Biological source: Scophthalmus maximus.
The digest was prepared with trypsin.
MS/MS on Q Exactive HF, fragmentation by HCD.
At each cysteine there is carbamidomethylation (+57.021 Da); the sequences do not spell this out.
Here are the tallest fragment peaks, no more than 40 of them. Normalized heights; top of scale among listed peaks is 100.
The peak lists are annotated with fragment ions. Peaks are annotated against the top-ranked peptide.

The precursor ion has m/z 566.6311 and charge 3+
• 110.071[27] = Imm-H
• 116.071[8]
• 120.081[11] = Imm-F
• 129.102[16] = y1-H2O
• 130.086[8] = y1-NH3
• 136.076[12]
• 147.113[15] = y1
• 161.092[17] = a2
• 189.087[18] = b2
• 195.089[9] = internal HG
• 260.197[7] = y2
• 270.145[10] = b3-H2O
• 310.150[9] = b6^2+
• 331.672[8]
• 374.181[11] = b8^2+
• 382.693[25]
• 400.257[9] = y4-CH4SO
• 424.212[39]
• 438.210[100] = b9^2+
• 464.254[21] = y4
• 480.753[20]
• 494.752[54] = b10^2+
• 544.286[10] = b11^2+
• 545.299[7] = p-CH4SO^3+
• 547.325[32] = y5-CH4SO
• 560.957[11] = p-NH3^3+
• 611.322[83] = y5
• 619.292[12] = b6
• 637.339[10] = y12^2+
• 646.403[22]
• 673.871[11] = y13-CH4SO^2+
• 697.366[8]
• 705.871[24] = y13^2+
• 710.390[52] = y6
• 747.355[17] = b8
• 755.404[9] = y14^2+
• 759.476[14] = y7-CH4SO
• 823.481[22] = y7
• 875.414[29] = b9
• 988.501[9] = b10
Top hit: STVHGHAGQLVFGM(ox)LK
Confidence: 99%
Mods: oxidation on M14
Molecular formula: C75H120N22O21S
Calculated monoisotopic mass: 1696.8719 Da
Precursor mass error: -0.3 ppm
Share of listed intensity explained: 83%
Backbone bonds with an ion: 11 of 15
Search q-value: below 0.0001
Order not shown by the fragments: S1-T2, G5-H6, A7-G8, G13-M14